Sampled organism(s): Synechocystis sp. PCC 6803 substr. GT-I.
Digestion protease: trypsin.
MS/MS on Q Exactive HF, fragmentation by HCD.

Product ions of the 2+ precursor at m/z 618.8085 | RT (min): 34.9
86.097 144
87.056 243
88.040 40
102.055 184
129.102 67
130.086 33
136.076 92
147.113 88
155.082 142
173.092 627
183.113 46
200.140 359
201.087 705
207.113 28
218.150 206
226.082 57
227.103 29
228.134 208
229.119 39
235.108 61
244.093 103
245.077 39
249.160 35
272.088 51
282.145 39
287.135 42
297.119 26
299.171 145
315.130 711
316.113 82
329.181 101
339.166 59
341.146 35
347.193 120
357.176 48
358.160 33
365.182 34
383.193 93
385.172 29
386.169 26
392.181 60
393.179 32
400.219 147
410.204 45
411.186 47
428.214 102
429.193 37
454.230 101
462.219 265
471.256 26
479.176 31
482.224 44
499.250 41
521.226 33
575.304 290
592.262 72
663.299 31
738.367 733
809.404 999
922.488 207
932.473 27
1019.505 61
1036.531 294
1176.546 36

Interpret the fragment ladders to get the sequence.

The uncharged mass of the precursor at m/z 618.8085 (2+) is 1235.602 Da.

Starting from water plus a proton (19.018), the y series reads from the C-terminus:
y1 147.113: +128.095 = K
y2 218.150: +71.037 = A
y3 347.193: +129.043 = E
y4 462.219: +115.026 = D
y5 575.304: +113.085 = L/I
y6 738.367: +163.063 = Y
y7 809.404: +71.037 = A
y8 922.488: +113.084 = L/I
y9 1036.531: +114.043 = N
MH+ exceeds the last y ion by 200.08, corresponding to tentatively A + E, order unknown

Beginning at a proton (1.007), read the b ions from the N-terminus:
b2 201.087: +200.080 = tentatively A + E, order unknown
b3 315.130: +114.043 = N
b4 428.214: +113.084 = L/I
b5 499.250: +71.036 = A

The steps fix <gap 200.080>NLAYLDEAK, where a mass stands for residues that they leave open. Each L may be isoleucine.

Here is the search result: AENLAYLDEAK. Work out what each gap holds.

AE accounts for the 200.080 gap (calc. 200.080).
Peptide mass: 1235.603 Da (calculated).

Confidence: firm, 99%
Explained peaks: 86.10 imm L/I | 87.06 imm N | 88.04 imm D | 102.06 imm E | 129.10 y1-18 | 130.09 y1-17 | 136.08 imm Y | 147.11 y1 | 173.09 a2 | 200.14 y2-18 | 201.09 b2 | 207.11 internal-AY-28 | 218.15 y2 | 226.08 internal-EN-18 | 228.13 internal-NL | 229.12 internal-LD | 235.11 internal-AY | 244.09 internal-EN | 245.08 internal-DE | 287.14 a3 | 297.12 b3-18 | 299.17 internal-NLA | 315.13 b3 | 316.11 internal-DEA | 329.18 y3-18 | 339.17 internal-ENL-18 | 347.19 y3 | 357.18 internal-ENL | 358.16 internal-LDE | 392.18 internal-YLD | 400.22 a4 | 410.20 b4-18 | 411.19 b4-17 | 428.21 b4 | 462.22 y4 | 471.26 a5 | 482.22 b5-17 | 499.25 b5 | 521.23 internal-YLDE | 575.30 y5 | 738.37 y6 | 809.40 y7 | 922.49 y8 | 1019.51 y9-17 | 1036.53 y9